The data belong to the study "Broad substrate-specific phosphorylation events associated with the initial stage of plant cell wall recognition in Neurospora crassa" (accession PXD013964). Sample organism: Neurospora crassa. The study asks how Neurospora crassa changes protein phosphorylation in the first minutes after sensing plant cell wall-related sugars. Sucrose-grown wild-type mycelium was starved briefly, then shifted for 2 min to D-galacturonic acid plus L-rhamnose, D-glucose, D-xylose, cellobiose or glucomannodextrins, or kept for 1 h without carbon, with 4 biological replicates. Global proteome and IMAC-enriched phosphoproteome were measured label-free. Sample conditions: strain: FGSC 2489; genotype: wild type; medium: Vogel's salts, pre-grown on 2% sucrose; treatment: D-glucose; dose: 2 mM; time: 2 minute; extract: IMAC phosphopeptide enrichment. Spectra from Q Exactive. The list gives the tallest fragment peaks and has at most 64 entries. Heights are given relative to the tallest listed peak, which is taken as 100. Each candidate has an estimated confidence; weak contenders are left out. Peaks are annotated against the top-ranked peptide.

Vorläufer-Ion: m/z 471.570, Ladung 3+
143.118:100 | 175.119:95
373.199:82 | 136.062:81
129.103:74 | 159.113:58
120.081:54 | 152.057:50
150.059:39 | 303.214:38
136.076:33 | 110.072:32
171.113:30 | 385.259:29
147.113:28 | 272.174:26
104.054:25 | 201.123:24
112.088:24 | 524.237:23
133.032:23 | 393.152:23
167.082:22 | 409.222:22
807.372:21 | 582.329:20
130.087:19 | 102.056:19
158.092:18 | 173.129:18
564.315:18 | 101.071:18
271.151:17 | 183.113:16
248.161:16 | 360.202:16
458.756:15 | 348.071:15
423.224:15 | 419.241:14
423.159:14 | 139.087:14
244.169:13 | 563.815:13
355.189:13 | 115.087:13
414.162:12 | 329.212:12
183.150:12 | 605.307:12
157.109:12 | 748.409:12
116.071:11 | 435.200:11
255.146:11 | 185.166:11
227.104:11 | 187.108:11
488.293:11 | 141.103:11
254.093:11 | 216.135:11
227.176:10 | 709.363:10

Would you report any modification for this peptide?
Yes, namely phosphorylation on S6.

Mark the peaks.
101.07 Q immonium | 102.06 E immonium | 112.09 R-NH3 immonium | 136.08 Y immonium | 143.12 a2+ | 157.11 y1-H2O+ | 158.09 y1-NH3+ | 171.11 b2+ | 175.12 y1+ | 360.20 y3+ | 409.22 y7-H3PO4++ | 458.76 y8-H3PO4++ | 488.29 y4+ | 748.41 y6+

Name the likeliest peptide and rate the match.
1. GLEVVS[+79.9663]PYKGQR	firm, 99%

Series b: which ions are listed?
b2.